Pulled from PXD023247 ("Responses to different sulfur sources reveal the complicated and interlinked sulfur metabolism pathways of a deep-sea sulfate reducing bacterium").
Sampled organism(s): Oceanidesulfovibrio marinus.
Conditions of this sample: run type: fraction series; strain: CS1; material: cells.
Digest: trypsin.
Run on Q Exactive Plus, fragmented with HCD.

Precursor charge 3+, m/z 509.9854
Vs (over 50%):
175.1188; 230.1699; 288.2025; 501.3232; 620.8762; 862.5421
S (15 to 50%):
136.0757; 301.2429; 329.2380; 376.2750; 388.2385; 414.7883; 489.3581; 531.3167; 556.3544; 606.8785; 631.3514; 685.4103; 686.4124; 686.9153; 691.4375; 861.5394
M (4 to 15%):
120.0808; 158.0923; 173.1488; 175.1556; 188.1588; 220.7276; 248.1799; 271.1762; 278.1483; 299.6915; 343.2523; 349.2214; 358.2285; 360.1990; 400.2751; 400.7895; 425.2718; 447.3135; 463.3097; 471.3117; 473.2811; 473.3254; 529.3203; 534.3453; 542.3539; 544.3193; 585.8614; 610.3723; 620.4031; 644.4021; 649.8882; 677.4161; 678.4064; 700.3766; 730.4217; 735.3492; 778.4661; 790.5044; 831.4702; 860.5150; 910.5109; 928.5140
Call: [+229.1629]-QIK[+229.1629]PWELR [confident]
PTMs: a TMT 6/10/11-plex tag on the N-terminus and a TMT 6/10/11-plex tag on K3 | Matched intensity: 35% | Protein match: Transcriptional regulator (DQK91_08615, A0A6P1ZHX4) | Position in protein: 123-130
Ion assignments: 175.1188 -> y1 | 288.2025 -> y2 | 700.3766 -> y5 | 529.3203 -> y6++ | 585.8614 -> y7++ | 358.2285 -> b1 | 471.3117 -> b2 | 414.7883 -> b3++ | 463.3097 -> b4++ | 556.3544 -> b5++ | 620.8762 -> b6++ | 677.4161 -> b7++ | 158.0923 -> y1-NH3 | 271.1762 -> y2-NH3 | 230.1699 -> cleaved tag
Likely also present: [+229.1629]-ASLPPTVSAINAR (3+, m/z 509.30): 360.1990 -> y3 | 388.2385 -> b2 | 473.2811 -> y4 | 501.3232 -> b3 | 544.3193 -> y5 | 631.3514 -> y6 | 730.4217 -> y7 | 831.4702 -> y8 | 928.5140 -> y9